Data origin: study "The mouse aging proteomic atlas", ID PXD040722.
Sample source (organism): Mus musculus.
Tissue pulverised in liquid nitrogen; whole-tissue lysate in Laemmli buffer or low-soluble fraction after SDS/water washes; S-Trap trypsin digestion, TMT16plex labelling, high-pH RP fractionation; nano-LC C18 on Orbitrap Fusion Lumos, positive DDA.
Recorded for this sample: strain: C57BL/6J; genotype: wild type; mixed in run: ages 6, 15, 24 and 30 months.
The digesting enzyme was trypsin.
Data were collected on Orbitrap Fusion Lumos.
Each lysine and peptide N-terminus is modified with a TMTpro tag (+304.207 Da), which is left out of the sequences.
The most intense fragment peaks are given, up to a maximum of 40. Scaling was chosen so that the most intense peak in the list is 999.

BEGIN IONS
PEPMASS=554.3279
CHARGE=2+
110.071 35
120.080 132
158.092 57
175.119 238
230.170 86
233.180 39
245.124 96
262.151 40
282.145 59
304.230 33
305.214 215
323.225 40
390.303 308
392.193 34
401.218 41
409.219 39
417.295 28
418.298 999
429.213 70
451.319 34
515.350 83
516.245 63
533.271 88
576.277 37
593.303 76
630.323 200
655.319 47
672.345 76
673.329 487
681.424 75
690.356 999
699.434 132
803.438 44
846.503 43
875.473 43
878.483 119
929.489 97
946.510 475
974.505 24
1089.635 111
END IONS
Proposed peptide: LPPSFSR
Probability correct: 0.98
Mods: only the fixed ones; Formula: C45[13C]7H83N11[15N]2O13; Error: +0.3 ppm; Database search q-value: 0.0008; Protein: Titin (Ttn, A2ASS6); Residues: 8943-8949; Neutral mass: 1106.641 Da; Order not fixed by the main ion series: P3-S4
Peak assignments: 120.080 [immonium F], 158.092 [y1-NH3], 175.119 [y1], 245.124 [y2-NH3], 262.151 [y2], 282.145 [int(PPS)], 305.214 [intact tag], 390.303 [a1], 392.193 [y3-NH3], 409.219 [y3], 418.298 [b1], 429.213 [int(PPSF)], 515.350 [b2], 516.245 [int(PPSFS)], 576.277 [y5-NH3], 593.303 [y5], 672.345 [y6-H2O], 673.329 [y6-NH3], 681.424 [b4-H2O], 690.356 [y6], 699.434 [b4], 846.503 [b5]